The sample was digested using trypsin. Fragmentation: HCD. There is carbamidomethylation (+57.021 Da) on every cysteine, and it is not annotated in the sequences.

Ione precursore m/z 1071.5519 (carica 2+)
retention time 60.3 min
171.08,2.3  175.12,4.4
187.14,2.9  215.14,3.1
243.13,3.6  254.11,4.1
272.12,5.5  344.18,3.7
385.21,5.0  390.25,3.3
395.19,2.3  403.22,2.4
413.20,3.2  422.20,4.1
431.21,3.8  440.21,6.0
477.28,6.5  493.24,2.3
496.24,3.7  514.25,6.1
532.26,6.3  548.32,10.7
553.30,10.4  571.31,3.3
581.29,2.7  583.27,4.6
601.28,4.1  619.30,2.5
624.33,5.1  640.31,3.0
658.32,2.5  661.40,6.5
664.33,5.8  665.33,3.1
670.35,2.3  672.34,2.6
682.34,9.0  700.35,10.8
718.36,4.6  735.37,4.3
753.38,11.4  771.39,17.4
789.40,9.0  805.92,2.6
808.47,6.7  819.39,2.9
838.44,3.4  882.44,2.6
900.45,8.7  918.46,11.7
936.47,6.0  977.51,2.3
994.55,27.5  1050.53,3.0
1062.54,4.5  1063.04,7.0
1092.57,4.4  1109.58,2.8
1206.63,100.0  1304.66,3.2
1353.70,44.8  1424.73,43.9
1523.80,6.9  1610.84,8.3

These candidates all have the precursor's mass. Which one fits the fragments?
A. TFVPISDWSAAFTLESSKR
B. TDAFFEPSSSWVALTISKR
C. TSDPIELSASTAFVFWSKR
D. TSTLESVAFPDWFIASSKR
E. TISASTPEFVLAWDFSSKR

D, that is, TSTLESVAFPDWFIASSKR. How many b and y ions does each candidate match? 4 for A, 2 for B, 5 for C, 21 for D and 6 for E.

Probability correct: 99%
Fragment annotation: 171.08 (b2-H2O), 175.12 (y1), 187.14 (int TL-CO), 215.14 (int TL), 243.13 (int LE), 272.12 (b3-H2O), 344.18 (int TLE), 385.21 (b4-H2O), 390.25 (y3), 403.22 (b4), 431.21 (int STLE), 477.28 (y4), 514.25 (b5-H2O), 532.26 (b5), 548.32 (y5), 601.28 (b6-H2O), 619.30 (b6), 661.40 (y6), 700.35 (b7-H2O), 718.36 (b7), 771.39 (b8-H2O), 789.40 (b8), 805.92 (y14^2), 808.47 (y7), 918.46 (b9-H2O), 936.47 (b9), 977.51 (y17^2), 994.55 (y8), 1062.54 (prec-H2O^2), 1063.04 (prec-NH3^2), 1109.58 (y9), 1206.63 (y10), 1353.70 (y11), 1424.73 (y12), 1523.80 (y13), 1610.84 (y14)